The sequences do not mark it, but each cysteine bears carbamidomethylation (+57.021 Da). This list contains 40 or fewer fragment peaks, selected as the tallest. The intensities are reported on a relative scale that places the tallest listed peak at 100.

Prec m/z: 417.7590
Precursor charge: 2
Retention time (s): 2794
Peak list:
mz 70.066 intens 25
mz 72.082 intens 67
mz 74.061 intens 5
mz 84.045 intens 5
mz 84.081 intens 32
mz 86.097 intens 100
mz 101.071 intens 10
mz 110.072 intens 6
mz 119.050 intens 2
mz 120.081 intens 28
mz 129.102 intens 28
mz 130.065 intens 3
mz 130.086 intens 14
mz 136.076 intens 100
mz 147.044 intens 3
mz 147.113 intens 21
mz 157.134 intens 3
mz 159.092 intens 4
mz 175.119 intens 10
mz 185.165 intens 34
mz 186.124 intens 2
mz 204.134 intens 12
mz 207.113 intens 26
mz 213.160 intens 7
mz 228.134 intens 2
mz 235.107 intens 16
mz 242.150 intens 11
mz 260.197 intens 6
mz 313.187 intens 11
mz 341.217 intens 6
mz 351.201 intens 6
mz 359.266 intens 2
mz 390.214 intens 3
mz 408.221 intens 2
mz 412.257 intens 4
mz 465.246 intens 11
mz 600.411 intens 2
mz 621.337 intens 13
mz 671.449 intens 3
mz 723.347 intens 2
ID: YALQVIK, 98%
Modifications: none
Precursor error: +2.8 ppm
Share of listed intensity explained: 78%
Bonds covered: 5 of 6
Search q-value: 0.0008
Measured neutral mass: 833.503 Da
Order not shown by the fragments: L3-Q4
Matched peaks: imm. L/I 86.10 | imm. Y 136.08 | imm. V 72.08 | int. VI-CO 185.17 | imm. K-NH3 84.08 | y1-H2O 129.10 | a2 207.11 | y1 147.11 | b2 235.11 | y1-NH3 130.09 | int. ALQ 313.19 | int. LQ 242.15 | imm. Q 101.07 | int. VI 213.16 | y2 260.20 | int. LQV 341.22 | imm. Q-NH3 84.05 | int. ALQV 412.26 | y6 671.45 | y5 600.41 | y3 359.27 | int. QV 228.13

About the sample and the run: Species sampled: Arabidopsis thaliana. The study sought candidate interactors of post-Golgi Rab GTPases in Arabidopsis roots. GFP-tagged RAB-A5c, RAB-A2a and RAB-G3f were pulled down with anti-GFP beads from crosslinked microsomes, with untagged wild-type Col-0 plants as control, about three replicates per line. Interactor lists were ranked by comparing the proteomes. Proteins were digested with trypsin. Acquisition instrument: Q Exactive.